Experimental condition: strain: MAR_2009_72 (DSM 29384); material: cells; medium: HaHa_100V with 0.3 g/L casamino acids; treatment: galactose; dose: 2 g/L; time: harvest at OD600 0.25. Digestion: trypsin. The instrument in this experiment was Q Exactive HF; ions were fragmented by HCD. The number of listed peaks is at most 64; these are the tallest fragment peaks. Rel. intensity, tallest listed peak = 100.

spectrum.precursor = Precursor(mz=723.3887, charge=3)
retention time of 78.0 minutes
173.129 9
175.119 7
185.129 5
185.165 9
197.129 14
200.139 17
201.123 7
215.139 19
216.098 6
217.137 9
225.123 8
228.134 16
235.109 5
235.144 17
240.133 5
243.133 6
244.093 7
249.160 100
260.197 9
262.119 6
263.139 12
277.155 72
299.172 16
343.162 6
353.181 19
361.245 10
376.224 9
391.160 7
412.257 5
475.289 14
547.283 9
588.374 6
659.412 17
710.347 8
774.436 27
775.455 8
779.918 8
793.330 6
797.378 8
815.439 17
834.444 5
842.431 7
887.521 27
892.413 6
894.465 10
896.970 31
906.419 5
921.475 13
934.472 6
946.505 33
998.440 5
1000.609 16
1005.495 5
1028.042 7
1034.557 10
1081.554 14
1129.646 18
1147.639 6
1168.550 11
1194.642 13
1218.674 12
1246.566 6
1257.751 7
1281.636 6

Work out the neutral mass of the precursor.
By the relation M = (m/z − 1.00728) × 3, M is 2167.144 Da.

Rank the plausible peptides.
#1 LYVYADGEKEIIDAINTLK, probability 0.99

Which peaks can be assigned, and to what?
260.197 [y(2)], 361.245 [y(3)], 475.289 [y(4)], 588.374 [y(5)], 659.412 [y(6)], 774.436 [y(7)], 887.521 [y(8)], 1000.609 [y(9)], 1129.646 [y(10)], 1257.751 [y(11)], 779.918 [y(14)^2+], 815.439 [y(15)^2+], 896.970 [y(16)^2+], 946.505 [y(17)^2+], 1028.042 [y(18)^2+], 277.155 [b(2)], 376.224 [b(3)], 1168.550 [b(10)], 1281.636 [b(11)], 249.160 [a(2)], 185.129 [int. AI], 197.129 [int. TL-18], 200.139 [int. IN-28], 215.139 [int. TL], 216.098 [int. NT], 225.123 [int. EI-18], 228.134 [int. IN], 235.109 [int. YA], 235.144 [int. YV-28], 243.133 [int. EI], 244.093 [int. ADG], 263.139 [int. YV], 299.172 [int. AIN]

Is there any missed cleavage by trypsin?
It contains 1, located after K9.